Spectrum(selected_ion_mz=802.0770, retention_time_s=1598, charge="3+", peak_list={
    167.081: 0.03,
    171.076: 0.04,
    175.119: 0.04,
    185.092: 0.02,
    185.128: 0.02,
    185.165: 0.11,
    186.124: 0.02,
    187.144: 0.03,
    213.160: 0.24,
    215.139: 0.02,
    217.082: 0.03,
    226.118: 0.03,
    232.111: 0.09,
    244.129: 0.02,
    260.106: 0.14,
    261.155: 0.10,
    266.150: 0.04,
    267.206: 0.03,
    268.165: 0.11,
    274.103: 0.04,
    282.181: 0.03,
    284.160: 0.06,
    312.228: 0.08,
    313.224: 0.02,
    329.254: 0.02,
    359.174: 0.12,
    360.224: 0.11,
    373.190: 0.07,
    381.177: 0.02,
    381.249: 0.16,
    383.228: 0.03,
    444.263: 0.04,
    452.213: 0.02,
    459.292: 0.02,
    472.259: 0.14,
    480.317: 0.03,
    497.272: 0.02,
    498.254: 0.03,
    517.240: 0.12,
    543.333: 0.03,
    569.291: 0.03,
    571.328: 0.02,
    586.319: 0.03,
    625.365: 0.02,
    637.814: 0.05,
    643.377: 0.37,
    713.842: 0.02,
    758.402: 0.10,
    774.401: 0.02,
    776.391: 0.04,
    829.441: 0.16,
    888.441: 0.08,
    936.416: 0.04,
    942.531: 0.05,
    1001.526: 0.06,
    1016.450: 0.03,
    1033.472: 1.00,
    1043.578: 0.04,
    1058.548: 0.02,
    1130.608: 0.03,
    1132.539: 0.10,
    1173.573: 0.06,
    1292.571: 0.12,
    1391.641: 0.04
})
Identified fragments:
y6 643.38
y8 829.44
y3 360.22
y7 758.40
y2 261.16
b9 888.44
b12 1173.57
b10 1001.53
internal-PSV 284.16
y9 942.53
b13^2 637.81
internal-PSV-H2O 266.15
internal-TGD 274.10
y10 1043.58
internal-PSVV 383.23
y11 1130.61
b6 586.32
b6-NH3 569.29
b3 313.22
b11 1058.55
y6-H2O 625.37
internal-PSVVN 497.27
y4 459.29
b8 774.40
y2-NH3 244.13
Ranked matches: {"KIATGDTSNLGDTSTLADPSVVNK": "99%"}
Chemical formula: C100H170N28O40
Explained intensity: 32%
Bond coverage: 16 of 23
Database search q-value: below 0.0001
Protein match: Acetyl-coenzyme A synthetase (acs, B6EN99)
Organism: Aliivibrio salmonicida
Observed mass: 2403.209 Da
Order not fixed by the main ion series: K1-A3, T4-D6, T7-S8, P19-S20, N23-K24
Likely co-fragmented peptide: VLVC(cam)VPC(cam)GSTQVER [z=2] - y1 175.12, b2 213.16, b3 312.23, b4 472.26, b5 571.33, y7 776.39, y8 936.42, y9 1033.47, y10 1132.54, y11 1292.57, y12 1391.64

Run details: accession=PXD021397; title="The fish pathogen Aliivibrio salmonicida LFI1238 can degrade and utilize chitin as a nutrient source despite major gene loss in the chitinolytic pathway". Organism: Aliivibrio salmonicida LFI1238. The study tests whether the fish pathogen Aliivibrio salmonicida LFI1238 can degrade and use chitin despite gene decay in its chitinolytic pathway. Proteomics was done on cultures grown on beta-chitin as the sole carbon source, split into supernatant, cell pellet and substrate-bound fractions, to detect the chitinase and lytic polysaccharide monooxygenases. Sample conditions: strain: LFI1238; medium: minimal medium with 1% beta-chitin as sole carbon source; time: mid-exponential phase. Proteolysis: trypsin. Measured on Q Exactive (HCD).